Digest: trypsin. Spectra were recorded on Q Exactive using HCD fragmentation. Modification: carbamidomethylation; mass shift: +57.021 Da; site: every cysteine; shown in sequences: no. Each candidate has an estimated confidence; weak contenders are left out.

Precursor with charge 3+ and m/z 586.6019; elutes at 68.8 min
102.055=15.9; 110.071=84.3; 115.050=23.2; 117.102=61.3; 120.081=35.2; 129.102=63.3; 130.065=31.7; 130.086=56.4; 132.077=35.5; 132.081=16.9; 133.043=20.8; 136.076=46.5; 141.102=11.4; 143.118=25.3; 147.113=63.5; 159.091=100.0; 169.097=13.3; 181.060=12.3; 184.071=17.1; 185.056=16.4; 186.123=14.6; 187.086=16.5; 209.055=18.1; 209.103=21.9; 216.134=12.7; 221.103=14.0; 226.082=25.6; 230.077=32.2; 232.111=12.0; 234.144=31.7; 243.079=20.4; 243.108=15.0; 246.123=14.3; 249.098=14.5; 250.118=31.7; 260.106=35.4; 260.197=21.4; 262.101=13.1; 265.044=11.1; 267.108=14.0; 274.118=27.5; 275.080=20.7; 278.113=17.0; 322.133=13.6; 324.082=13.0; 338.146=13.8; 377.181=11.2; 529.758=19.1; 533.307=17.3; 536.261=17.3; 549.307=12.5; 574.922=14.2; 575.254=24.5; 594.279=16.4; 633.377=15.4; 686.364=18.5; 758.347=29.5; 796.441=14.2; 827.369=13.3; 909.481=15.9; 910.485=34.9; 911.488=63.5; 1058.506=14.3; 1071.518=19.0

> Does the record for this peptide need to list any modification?
No.

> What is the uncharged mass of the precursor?
1756.784 Da = 3 × (m/z − 1.00728).

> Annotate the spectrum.
y1 +K = 147.113 | y2 +S = 234.144 | y5 +AML = 549.307 | y6 +H = 686.364 | y9 +GWE = 1058.506 | y9++ = 529.758 | y10++ +E = 594.279 | y13++ +DNV = 758.347 | b2 +NQ = 243.108 | y1-H2O = 129.102 | y1-NH3 = 130.086 | y2-H2O = 216.134 | b2-NH3 = 226.082 | int EHA = 338.146 | immonium E = 102.055 | immonium H = 110.071 | immonium W = 159.091

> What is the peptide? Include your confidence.
- NQDNVEGWEHAMLSK 99%